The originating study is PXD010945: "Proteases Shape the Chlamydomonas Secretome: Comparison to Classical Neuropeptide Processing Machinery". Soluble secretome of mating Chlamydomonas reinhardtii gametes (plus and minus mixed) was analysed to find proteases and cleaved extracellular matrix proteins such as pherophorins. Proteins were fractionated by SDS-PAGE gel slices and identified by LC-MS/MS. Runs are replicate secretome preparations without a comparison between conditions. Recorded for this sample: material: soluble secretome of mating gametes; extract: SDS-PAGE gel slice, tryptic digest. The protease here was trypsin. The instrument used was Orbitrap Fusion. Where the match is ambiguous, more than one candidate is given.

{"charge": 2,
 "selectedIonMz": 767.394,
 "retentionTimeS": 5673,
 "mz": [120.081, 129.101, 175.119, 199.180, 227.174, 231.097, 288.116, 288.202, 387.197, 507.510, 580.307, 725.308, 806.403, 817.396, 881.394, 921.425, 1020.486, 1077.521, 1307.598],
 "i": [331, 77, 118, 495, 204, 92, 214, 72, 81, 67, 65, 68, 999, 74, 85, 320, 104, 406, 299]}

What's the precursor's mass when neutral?
With 1.00728 as the proton mass, (m/z − 1.00728) × 2 = 1532.773 Da.

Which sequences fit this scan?
* LITEGVDPEELYR	0.99

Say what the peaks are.
y1+ (175.12), a2+ (199.18), b2+ (227.17), int. TE (231.10), int. TEG (288.12), y4+ (580.31), y6+ (806.40), y7+ (921.43), y8+ (1020.49), y9+ (1077.52), y11+ (1307.60)

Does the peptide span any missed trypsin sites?
Zero.

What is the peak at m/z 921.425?
m/z 921.425 is y7+: the last 7 residues (DPEELYR), charge 1+.

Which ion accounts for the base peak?
mz=806.403; ion=y6+; description=the last 6 residues (PEELYR), charge 1+

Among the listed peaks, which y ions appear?
y1, y4, y6, y7, y8, y9 and y11.